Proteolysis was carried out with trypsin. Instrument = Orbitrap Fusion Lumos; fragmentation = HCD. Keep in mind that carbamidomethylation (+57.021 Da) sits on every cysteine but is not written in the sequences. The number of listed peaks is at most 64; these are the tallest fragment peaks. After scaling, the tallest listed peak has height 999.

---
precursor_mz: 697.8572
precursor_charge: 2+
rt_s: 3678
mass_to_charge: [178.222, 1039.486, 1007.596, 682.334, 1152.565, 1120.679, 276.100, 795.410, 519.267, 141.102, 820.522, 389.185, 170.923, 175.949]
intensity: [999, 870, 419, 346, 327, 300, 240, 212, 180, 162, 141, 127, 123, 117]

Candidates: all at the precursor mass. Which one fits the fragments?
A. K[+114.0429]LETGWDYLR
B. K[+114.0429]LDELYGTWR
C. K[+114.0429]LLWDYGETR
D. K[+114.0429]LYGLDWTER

Answer: B
Matching the b and y ions to the spectrum gives 2 for A, 5 for B, 2 for C and 2 for D.

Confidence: 0.99
Identified fragments:
y4+ 519.267
y5+ 682.334
y6+ 795.410
y8+ 1039.486
y9+ 1152.565